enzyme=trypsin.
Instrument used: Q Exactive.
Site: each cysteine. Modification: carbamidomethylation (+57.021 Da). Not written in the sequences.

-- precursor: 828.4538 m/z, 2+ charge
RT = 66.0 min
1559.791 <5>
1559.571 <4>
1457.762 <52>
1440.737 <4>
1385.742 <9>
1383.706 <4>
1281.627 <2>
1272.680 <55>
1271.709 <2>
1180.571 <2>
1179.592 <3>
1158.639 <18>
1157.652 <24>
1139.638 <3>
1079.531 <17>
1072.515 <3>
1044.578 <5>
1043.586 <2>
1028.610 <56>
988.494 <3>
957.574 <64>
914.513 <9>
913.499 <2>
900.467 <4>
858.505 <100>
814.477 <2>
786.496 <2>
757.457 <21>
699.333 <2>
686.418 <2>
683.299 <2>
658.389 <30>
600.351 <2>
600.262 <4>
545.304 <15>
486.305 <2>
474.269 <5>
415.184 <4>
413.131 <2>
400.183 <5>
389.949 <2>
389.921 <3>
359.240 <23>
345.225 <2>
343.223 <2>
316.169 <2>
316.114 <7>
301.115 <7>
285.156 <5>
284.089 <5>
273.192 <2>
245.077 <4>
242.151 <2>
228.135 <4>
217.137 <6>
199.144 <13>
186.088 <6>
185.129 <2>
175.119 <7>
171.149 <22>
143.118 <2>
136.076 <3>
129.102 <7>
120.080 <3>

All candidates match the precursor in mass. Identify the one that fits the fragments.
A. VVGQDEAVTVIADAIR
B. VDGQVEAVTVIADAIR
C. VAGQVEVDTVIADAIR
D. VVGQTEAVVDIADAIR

A, sequence VVGQDEAVTVIADAIR. The b and y ion matches total 14 for A, 12 for B, 8 for C and 8 for D.

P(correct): 0.99
Fragment matches:
a2: 171.15
y1: 175.12
internal IA: 185.13
internal GQ: 186.09
b2: 199.14
internal DE: 245.08
internal VGQ: 285.16
internal GQD: 301.12
internal DEA: 316.11
y3: 359.24
internal VGQD: 400.18
internal DEAV: 415.18
y4: 474.27
y5: 545.30
y6: 658.39
b7: 699.33
y7: 757.46
y8: 858.51
y9: 957.57
y10: 1028.61
y11-H2O: 1139.64
y11: 1157.65
y12: 1272.68
y13-NH3: 1383.71
y14-NH3: 1440.74
y14: 1457.76